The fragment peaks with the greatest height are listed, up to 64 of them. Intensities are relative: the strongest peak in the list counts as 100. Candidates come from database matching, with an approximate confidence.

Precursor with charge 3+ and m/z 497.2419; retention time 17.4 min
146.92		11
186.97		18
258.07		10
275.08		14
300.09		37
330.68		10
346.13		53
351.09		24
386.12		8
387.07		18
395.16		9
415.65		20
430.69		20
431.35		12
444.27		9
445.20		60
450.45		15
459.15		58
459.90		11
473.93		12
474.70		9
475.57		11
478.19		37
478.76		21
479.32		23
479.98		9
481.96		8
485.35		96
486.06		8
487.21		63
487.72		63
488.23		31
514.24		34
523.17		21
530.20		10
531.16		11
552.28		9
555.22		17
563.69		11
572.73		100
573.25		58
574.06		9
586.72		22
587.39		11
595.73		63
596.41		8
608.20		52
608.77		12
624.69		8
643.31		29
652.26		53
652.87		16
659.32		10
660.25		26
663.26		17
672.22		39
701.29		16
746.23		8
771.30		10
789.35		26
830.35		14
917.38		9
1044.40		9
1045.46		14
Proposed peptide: DALSSVQESQVAQQ (very strong, 98%)
Modified residues: none | Calculated monoisotopic mass: 1488.7056 Da | Matched intensity: 52% | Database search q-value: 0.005 | Order not shown by the fragments: D1-A2, S5-Q7
Fragment ions: y1 = 146.92, b2 = 186.97, y2-NH3 = 258.07, y2 = 275.08, b3 = 300.09, y3 = 346.13, b7++ = 351.09, b4 = 387.07, b8++ = 415.65, y4 = 445.20, b9++ = 459.15, b10-H2O++ = 514.24, b10++ = 523.17, b6-H2O or y5-H2O = 555.22, b11-H2O++ = 563.69, b11++ = 572.73, y5 or b6 = 573.25, b12++ = 608.20, y6-NH3 = 643.31, y6 = 660.25, b13-H2O++ = 663.26, b13++ = 672.22, b7 = 701.29, y7-H2O = 771.30, y7 = 789.35, b8 = 830.35, y8 or b9 = 917.38, b10 = 1045.46

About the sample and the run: The sample originates from Homo sapiens. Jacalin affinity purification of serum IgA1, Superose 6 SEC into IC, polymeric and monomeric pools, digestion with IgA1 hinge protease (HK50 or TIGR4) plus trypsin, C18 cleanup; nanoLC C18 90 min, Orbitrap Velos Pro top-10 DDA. Cleavage enzyme: trypsin. Note that the instrument was LTQ Orbitrap Velos. Low-resolution MS/MS; allow 0.5 m/z on fragment masses.